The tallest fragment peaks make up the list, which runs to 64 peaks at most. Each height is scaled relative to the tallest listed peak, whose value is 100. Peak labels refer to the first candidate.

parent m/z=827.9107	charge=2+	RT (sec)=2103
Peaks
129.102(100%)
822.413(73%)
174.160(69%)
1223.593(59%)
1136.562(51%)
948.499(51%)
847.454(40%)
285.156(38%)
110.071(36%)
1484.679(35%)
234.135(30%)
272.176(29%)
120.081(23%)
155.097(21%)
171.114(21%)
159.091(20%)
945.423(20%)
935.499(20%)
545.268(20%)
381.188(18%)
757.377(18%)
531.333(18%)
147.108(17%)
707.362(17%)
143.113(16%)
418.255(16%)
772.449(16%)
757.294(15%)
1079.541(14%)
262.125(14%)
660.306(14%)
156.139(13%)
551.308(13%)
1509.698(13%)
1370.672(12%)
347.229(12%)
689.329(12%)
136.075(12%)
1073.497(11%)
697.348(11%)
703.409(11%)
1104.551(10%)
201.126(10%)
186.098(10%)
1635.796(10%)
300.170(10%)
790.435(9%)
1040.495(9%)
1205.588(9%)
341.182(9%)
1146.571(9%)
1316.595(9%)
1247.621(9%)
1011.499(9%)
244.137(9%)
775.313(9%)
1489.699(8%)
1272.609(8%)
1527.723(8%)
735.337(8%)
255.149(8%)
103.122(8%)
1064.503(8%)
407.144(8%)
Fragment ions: 347.229 y3 +ISK, 790.435 y8, 847.454 y9 +G, 948.499 y10 +T, 1079.541 y11 +M, 1136.562 y12 +G, 1223.593 y13 +S, 1370.672 y14 +F, 171.114 b2 +VA, 285.156 b3 +N, 129.102 y1-H2O, 1205.588 y13-H2O, 120.081 imm F
Proposed peptide: VANFSGMTGSGDLAISK
Est. probability: 0.99
Calculated monoisotopic mass: 1653.8032 Da
Precursor mass error: +2.2 ppm
Matched intensity: 35%
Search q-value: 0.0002
Order not shown by the fragments: V1-A2, S10-A14, I15-K17

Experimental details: The proteins were cleaved with trypsin.